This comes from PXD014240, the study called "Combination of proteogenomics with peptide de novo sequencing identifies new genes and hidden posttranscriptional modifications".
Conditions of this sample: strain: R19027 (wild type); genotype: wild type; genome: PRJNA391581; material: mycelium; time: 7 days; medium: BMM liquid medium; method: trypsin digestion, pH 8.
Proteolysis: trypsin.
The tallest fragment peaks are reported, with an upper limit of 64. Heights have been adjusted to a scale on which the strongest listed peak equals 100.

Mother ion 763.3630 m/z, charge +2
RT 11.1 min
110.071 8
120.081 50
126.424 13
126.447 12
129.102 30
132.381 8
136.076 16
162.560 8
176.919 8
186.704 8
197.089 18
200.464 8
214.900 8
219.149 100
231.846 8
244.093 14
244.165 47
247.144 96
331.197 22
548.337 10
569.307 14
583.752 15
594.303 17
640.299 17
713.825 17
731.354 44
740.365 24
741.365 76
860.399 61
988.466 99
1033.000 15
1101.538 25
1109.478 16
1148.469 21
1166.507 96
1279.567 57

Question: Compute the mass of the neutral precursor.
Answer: In daltons, 1524.711, from (m/z − 1.00728) × 2.

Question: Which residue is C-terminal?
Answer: It is lysine (K).

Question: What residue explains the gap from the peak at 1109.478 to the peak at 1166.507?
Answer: The step is 57.029; glycine (G) has residue mass 57.021 and matches it.

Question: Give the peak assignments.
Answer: 244.17 -> y2 +PK, 331.20 -> y3 +S, 569.31 -> y5 +TH, 1109.48 -> y10, 1166.51 -> y11 +G, 583.75 -> y11^2, 1279.57 -> y12 +L, 640.30 -> y12^2, 713.83 -> y13^2 +F, 247.14 -> b2 +VF, 129.10 -> y1-H2O, 1148.47 -> y11-H2O, 219.15 -> a2, 244.09 -> internal-GDA, 110.07 -> Imm-H, 120.08 -> Imm-F

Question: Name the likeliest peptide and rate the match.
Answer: VFLGGDAC(cam)HTHSPK
Confidence: 0.99
Looks chimeric with: SSSYLQEHQQYR/2 at m/z 763.36, with 594.30 -> y4, 731.35 -> y5, 860.40 -> y6, 1101.54 -> y8